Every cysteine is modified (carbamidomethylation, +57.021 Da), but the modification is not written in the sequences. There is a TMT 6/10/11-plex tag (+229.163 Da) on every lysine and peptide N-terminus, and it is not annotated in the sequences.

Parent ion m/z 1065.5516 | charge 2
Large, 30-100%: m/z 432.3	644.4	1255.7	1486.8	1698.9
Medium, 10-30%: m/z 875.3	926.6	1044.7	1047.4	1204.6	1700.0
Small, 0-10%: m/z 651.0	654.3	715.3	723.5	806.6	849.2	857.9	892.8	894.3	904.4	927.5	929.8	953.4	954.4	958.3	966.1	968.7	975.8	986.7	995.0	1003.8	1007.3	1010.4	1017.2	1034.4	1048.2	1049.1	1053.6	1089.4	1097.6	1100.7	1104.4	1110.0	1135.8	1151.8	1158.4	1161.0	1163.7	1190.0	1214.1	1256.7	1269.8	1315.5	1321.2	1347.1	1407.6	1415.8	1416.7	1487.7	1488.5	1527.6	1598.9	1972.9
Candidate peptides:
  SDPDACPTMPLLAMLLR (0.99)
Modifications: only the fixed ones
Formula: C89[13C]4H157N22[15N]O27S3
Matched intensity: 56%
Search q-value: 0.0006
Protein match: Gem-associated protein 4 (GEMIN4, P57678)
Residues: 205-221
Order taken from the database: S1-D2, P3-D4, P7-M9, P10-A13, M14-R17
Peak labels:
432.3  b2
644.4  b4
715.3  b5
875.3  b6
926.6  y8
927.5  y8 isotope
1204.6  b9
1255.7  y11
1256.7  y11 isotope
1415.8  y12
1416.7  y12 isotope
1486.8  y13
1487.7  y13 isotope
1598.9  b13
1698.9  y15
1700.0  y15 isotope

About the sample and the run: Sampled organism(s): Homo sapiens. Conditions of this sample: fraction: 2. Enzymatic digestion was performed using trypsin. Instrument used: Orbitrap Fusion Lumos. Fragmentation used: CID. Fragment m/z values are accurate only to about 0.5.